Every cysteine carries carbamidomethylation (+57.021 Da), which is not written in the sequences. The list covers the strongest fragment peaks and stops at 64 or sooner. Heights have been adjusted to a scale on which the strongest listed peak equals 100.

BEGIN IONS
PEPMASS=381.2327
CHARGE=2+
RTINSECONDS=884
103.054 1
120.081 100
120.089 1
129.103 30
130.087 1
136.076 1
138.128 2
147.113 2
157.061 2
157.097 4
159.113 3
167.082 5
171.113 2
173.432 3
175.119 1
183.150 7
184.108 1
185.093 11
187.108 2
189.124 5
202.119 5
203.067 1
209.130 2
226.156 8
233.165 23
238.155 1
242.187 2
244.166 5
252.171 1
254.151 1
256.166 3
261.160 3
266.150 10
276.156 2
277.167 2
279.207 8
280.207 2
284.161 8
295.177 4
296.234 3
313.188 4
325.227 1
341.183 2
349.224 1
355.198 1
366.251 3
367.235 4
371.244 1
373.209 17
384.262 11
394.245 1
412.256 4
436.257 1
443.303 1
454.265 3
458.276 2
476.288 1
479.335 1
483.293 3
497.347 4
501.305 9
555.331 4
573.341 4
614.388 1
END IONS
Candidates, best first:
- FLKPSVA | 0.98
PTMs: none
Calculated mass: 760.4483 Da
Precursor neutral mass: 760.451 Da
Peptide ends: one end was not made by the enzyme
Order not shown by the fragments: V6-A7
Annotation:
  120.081 Imm-F
  157.097 int. PS-CO
  159.113 int. SV-CO
  167.082 int. PS-H2O
  171.113 y2-H2O
  185.093 int. PS
  187.108 int. SV
  189.124 y2
  226.156 int. KP
  233.165 a2
  242.187 int. LK
  261.160 b2
  266.150 int. PSV-H2O
  276.156 y3
  284.161 int. PSV
  295.177 int. KPS-H2O
  313.188 int. KPS
  355.198 y4-H2O
  371.244 b3-H2O
  373.209 y4
  412.256 int. KPSV
  483.293 y5-H2O
  501.305 y5
  555.331 b5-H2O
  573.341 b5
  614.388 y6

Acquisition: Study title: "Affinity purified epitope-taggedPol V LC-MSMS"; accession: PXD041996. Sampled organism(s): Arabidopsis thaliana. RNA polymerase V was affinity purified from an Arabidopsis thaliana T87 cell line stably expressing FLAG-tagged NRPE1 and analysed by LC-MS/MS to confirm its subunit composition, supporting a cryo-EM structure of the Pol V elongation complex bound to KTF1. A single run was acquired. Recorded for this sample: strain: T87 cell line; material: cultured cells; genotype: stably expressing 3xFLAG-10xHis-NRPE1 and GFP; extract: anti-FLAG affinity purified Pol V complex; medium: JPL3 medium. The digestion used trypsin. Mass spectrometer: Q Exactive. Fragmentation method: HCD.